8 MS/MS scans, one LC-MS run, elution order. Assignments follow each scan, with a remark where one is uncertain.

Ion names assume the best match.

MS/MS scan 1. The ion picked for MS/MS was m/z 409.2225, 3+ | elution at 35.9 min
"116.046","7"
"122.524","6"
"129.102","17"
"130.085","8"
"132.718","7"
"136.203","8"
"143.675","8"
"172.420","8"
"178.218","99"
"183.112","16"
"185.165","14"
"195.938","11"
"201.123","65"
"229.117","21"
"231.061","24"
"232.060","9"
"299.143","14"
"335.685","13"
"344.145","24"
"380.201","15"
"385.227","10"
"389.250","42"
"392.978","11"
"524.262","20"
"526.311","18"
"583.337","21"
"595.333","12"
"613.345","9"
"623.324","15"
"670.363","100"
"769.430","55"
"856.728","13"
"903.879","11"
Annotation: 129.10 [y1-H2O], 130.09 [y1-NH3], 201.12 [a2], 229.12 [b2], 231.06 [int(DD)], 335.69 [y5 2+], 344.15 [b3], 389.25 [y2], 526.31 [y3], 583.34 [y4], 670.36 [y5], 769.43 [y6]
Best candidate: IDDIVSGHK[+114.0429]K (confidence 0.99)
Organism: Homo sapiens
Stretches of unproven order: I1-D2, K9-K10

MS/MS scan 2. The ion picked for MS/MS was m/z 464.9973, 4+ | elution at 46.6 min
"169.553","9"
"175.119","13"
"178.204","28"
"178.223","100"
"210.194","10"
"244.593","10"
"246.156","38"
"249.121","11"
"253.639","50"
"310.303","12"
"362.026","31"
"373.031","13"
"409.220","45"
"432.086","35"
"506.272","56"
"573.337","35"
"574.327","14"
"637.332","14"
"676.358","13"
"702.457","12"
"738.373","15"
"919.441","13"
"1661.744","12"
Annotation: 175.12 [y1], 246.16 [y2], 253.64 [y4 2+], 409.22 [y3], 506.27 [y4], 573.34 [b5-NH3], 676.36 [b10 2+]
Best candidate: KKYGLFK[+114.0429]EENPYAR (confidence 0.45); alternatively K[+114.0429]KYGLFKEENPYAR (confidence 0.25); alternatively KK[+114.0429]YGLFKEENPYAR (confidence 0.20)
The fragments leave the site open.
Organism: Homo sapiens

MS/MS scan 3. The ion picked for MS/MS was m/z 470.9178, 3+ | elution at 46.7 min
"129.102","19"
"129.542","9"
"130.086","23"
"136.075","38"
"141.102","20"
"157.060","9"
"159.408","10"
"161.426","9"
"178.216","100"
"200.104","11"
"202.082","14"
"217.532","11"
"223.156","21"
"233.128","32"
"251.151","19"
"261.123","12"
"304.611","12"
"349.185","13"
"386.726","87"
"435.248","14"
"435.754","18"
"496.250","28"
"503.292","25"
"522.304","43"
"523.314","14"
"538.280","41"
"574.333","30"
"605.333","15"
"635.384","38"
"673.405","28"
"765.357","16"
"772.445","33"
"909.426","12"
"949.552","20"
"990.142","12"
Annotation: 129.10 [y1-H2O], 130.09 [y1-NH3], 136.08 [Y immonium], 202.08 [b2], 574.33 [y4], 605.33 [y9 2+], 673.41 [y5], 949.55 [y7]
Best candidate: SNPYYIVK[+114.0429]QGK (confidence 0.80); alternatively SNPYYIVKQGK[+114.0429] (confidence 0.10)
The fragments leave the site open.
Organism: Homo sapiens

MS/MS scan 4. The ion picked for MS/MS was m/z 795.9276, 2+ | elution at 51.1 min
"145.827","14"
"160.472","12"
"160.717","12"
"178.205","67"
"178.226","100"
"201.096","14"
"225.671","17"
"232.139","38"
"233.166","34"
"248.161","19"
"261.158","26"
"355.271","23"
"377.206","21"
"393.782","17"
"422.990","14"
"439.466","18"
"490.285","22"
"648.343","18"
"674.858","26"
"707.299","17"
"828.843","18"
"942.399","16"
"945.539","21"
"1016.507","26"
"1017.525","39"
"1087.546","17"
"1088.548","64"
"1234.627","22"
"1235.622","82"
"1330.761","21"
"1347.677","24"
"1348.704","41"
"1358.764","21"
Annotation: 233.17 [a2], 248.16 [y2], 261.16 [b2], 377.21 [y3], 490.29 [y4], 945.54 [y7]
Best candidate: FLEQQNK[+114.0429]VLETK (confidence 0.90)
Stretches of unproven order: F1-L2, E3-Q5, N6-V8, T11-K12

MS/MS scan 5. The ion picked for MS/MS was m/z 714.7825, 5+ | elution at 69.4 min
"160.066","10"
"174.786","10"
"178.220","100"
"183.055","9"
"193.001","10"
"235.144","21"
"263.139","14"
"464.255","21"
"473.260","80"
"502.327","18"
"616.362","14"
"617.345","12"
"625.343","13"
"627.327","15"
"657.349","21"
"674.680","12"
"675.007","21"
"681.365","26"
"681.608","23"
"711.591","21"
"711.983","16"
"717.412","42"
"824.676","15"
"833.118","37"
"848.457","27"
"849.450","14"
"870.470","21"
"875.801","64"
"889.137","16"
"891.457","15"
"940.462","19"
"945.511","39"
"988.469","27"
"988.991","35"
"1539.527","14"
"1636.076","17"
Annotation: 464.26 [y8-H2O 2+], 473.26 [y8 2+], 502.33 [y4], 616.36 [y5], 717.41 [y6], 848.46 [y7], 875.80 [b22 3+], 945.51 [y8]
Best candidate: FQEHIIQAPKPVEAIK[+114.0429]RPSPDEPMTNLELK (confidence 0.30); alternatively FQEHIIQAPK[+114.0429]PVEAIKRPSPDEPMTNLELK (confidence 0.30); alternatively other (confidence 0.40)
The fragments leave the site open.

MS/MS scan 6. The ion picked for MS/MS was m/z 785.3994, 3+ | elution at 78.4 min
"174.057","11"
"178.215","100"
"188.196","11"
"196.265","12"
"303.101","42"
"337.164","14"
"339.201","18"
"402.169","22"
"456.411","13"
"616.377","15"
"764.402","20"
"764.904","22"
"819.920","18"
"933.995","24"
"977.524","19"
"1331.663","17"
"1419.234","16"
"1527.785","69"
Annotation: 174.06 [b1], 303.10 [b2], 339.20 [int(PLQ)], 402.17 [b3], 616.38 [y4], 764.40 [y12 2+], 764.90 [y12 2+ isotope], 819.92 [y13-NH3 2+], 1331.66 [y10], 1527.79 [y12]
Best candidate: [+42.0106]-MEVSPLQPVNENMQVNK[+114.0429]IK (confidence 0.90)
Organism: Homo sapiens
Stretches of unproven order: S4-Q7, P8-V9, N10-V15, N16-K19

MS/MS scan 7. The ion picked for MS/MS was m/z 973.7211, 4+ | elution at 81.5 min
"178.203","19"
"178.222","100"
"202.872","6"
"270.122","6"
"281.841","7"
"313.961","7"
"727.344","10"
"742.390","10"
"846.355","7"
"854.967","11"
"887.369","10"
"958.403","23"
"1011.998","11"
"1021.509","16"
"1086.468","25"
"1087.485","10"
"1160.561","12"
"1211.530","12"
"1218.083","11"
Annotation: 727.34 [y7], 887.37 [y8], 958.40 [y9], 1021.51 [b10], 1086.47 [y11], 1160.56 [b22-H2O 2+]
Best candidate: ISSDLDGHPVPK[+114.0429]QAFTDVATGSLGQGLGAAC[+57.0215]GMAYTGK (confidence 0.60); alternatively other (confidence 0.40)

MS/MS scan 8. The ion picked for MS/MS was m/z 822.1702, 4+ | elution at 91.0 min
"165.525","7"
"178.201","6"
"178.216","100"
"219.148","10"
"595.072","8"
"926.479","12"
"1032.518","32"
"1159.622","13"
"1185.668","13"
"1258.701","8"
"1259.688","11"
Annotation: 926.48 [y16 2+], 1032.52 [y18 2+], 1159.62 [y10], 1258.70 [y11]
Best candidate: QAFAK[+114.0429]VFNTTPDDLDLHVIYDVSHNIAK (confidence 0.60); alternatively other (confidence 0.40)

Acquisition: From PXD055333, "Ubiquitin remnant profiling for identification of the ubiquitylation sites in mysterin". The sample material stems from Homo sapiens. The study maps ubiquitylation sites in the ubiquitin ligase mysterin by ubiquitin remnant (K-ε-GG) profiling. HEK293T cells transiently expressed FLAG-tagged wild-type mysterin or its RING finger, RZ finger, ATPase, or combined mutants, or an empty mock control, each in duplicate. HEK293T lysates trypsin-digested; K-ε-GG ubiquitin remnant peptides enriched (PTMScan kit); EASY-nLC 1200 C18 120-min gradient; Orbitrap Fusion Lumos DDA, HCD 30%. Recorded for this sample: strain: HEK293T; material: cells; genotype: mysterin ATPase mutant (K2426A/K2775A) overexpression; extract: K-ε-GG ubiquitin remnant peptide enrichment. The protein sample was treated with trypsin for digestion. Peptides were fragmented with HCD and the spectra were recorded on Orbitrap Fusion Lumos.